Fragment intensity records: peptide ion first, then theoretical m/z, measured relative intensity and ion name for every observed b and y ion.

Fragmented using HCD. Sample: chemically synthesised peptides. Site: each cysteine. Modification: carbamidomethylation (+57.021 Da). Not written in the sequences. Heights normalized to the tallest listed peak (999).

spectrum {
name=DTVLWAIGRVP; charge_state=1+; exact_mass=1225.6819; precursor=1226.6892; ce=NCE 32
116.071=20 y1
316.150=230 b3
428.262=90 y4
429.234=260 b4
541.346=60 y5
612.383=80 y6
615.314=170 b5
686.351=370 b6
798.462=70 y7
799.435=90 b7
1012.557=509 b9
1111.662=999 y10
}

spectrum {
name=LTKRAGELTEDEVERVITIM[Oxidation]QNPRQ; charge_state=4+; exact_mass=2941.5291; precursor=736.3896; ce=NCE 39
147.076=949 y1
200.619=40 y3^2
215.139=270 b2
303.178=60 y2
378.722=90 b7^2
400.230=769 y3
435.264=70 b8^2
499.335=120 b4
514.273=400 y4
550.309=80 b10^2
576.636=70 b15^3
576.974=60 y14^3
607.822=60 b11^2
608.329=60 y10^2
627.394=140 b6
642.332=589 y5
672.344=100 b12^2
686.380=60 y11^2
750.901=80 y12^2
756.436=999 b7
789.367=220 y6
800.435=150 y13^2
864.450=280 b15^2
864.957=270 y14^2
869.520=250 b8
913.984=150 b16^2
970.526=110 b17^2
1003.499=130 y8
1021.050=120 b18^2
1214.638=140 b11
1215.651=100 y10
}

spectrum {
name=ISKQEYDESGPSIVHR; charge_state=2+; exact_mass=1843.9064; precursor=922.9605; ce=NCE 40
175.119=999 y1
201.123=100 b2
312.178=490 y2
329.218=100 b3
411.246=450 y3
457.277=330 b4
524.330=110 y4
586.320=70 b5
611.362=50 y5
708.415=280 y6
749.383=30 b6
765.437=430 y7
852.469=619 y8
981.511=639 y9
1096.538=380 y10
1259.601=450 y11
1388.644=340 y12
1516.703=150 y13
1644.798=20 y14
}